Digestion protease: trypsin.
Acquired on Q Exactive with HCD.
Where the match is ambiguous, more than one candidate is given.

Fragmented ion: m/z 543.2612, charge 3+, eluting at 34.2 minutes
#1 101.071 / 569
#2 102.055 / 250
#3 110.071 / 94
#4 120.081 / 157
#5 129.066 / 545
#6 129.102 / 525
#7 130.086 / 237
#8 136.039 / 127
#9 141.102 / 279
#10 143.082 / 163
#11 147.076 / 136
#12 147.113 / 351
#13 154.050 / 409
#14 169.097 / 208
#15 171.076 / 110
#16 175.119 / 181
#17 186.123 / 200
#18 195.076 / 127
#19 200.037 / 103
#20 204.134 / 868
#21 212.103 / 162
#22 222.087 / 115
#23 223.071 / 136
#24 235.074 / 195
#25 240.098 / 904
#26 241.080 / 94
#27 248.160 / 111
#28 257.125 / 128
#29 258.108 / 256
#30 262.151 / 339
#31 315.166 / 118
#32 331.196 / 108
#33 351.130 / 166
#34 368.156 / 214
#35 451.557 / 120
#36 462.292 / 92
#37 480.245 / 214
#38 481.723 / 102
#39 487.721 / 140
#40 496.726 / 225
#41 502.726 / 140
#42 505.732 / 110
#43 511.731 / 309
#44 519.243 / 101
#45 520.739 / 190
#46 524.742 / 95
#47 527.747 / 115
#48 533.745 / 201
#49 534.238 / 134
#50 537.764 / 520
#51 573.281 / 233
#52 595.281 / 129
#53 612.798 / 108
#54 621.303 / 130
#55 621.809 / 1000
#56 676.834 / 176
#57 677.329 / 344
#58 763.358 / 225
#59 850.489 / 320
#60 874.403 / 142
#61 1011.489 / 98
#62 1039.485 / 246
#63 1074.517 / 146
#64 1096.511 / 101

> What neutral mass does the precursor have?
1626.762 Da, calculated as (m/z − 1.00728) × 3.

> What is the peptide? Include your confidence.
EQQPAPRPEDFEGK
ID confidence: very high, 99%

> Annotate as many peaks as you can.
147.113 [y1], 204.134 [y2], 480.245 [y4], 1074.517 [y9], 537.764 [y9^2], 573.281 [y10^2], 621.809 [y11^2], 258.108 [b2], 129.102 [y1-H2O], 130.086 [y1-NH3], 186.123 [y2-H2O], 315.166 [y3-H2O], 612.798 [y11-H2O^2], 676.834 [y12-H2O^2], 677.329 [y12-NH3^2], 240.098 [b2-H2O], 241.080 [b2-NH3], 368.156 [b3-H2O], 102.055 [a1], 141.102 [int PA-CO], 169.097 [int PA], 257.125 [int QQ], 595.281 [int PRPED], 101.071 [Imm-Q], 120.081 [Imm-F]

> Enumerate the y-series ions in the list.
y1, y2, y4, y9, y10 and y11.

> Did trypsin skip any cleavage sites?
None.